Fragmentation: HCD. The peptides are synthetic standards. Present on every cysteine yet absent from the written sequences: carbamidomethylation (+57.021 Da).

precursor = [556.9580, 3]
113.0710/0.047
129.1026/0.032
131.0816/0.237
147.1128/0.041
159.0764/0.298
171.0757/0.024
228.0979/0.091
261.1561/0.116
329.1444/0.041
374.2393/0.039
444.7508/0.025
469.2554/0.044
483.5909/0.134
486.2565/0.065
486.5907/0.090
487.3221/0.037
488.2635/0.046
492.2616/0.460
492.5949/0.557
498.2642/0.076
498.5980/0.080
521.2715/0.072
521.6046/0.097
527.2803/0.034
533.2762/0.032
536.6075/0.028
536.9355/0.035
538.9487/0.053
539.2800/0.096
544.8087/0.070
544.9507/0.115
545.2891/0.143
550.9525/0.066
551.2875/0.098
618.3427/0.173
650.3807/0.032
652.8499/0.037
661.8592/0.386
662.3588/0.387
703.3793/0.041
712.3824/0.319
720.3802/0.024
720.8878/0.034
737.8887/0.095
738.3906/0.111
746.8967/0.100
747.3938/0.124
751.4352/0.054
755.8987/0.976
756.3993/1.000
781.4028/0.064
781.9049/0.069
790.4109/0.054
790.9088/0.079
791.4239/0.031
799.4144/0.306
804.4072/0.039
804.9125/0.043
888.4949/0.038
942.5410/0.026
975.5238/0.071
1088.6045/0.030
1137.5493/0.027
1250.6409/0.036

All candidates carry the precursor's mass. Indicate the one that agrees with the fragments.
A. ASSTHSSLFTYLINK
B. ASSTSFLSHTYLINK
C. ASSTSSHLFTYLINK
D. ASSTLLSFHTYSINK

Option B, ASSTSFLSHTYLINK. Ion matches (b and y): 12 for A, 19 for B, 13 for C and 9 for D.

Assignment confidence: 0.99
Matched peaks: 129.1026 y1-H2O; 131.0816 y2^2+; 147.1128 y1; 159.0764 b2; 228.0979 b3-H2O; 261.1561 y2; 329.1444 b4-H2O; 374.2393 y3; 444.7508 y7^2+; 487.3221 y4; 488.2635 y8^2+; 533.2762 y14^3+; 544.8087 y9^2+; 550.9525 p-H2O^3+; 551.2875 p-NH3^3+; 618.3427 y10^2+; 650.3807 y5; 652.8499 y11-H2O^2+; 661.8592 y11^2+; 662.3588 y11^2+ 13C; 703.3793 y12-H2O^2+; 712.3824 y12^2+; 746.8967 y13-H2O^2+; 747.3938 y13-H2O^2+ 13C; 751.4352 y6; 755.8987 y13^2+; 756.3993 y13^2+ 13C; 790.4109 y14-H2O^2+; 790.9088 y14-NH3^2+; 799.4144 y14^2+; 888.4949 y7; 975.5238 y8; 1088.6045 y9